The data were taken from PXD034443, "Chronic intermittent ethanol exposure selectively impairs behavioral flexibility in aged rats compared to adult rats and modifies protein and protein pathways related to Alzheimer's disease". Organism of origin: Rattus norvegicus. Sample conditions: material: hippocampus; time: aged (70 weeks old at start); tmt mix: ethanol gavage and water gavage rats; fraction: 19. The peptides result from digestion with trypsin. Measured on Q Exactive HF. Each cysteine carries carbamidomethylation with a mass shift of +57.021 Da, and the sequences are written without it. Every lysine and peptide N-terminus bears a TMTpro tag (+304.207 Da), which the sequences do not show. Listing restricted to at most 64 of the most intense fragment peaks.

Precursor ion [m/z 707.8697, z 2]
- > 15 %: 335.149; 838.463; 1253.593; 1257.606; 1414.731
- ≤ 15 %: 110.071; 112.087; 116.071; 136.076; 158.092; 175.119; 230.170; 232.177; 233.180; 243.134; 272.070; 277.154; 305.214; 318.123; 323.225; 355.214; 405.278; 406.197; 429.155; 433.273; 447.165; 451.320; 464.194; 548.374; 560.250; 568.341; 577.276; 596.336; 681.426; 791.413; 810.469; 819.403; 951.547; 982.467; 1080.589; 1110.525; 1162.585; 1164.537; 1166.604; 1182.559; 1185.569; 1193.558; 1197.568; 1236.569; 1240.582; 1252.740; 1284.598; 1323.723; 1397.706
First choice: QYLELECR (prob. 99%)
Mass error: +0.1 ppm | Share of listed intensity explained: 42% | Cleavages seen: 6 of 7 | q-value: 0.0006 | Protein's organism: Rattus norvegicus | Neutral mass: 1413.725 Da | Stretches of unproven order: L3-E4
Assigned peaks: 175.119 (y1), 335.149 (y2), 464.194 (y3), 577.276 (y4), 819.403 (y6), 982.467 (y7), 433.273 (b1), 596.336 (b2), 838.463 (b4), 951.547 (b5), 1080.589 (b6), 158.092 (y1-17), 318.123 (y2-17), 447.165 (y3-17), 560.250 (y4-17), 405.278 (a1), 568.341 (a2), 681.426 (a3), 810.469 (a4), 1414.731 (prec), 406.197 (int(YLE)), 112.087 (imm R-17), 136.076 (imm Y), 305.214 (intact tag)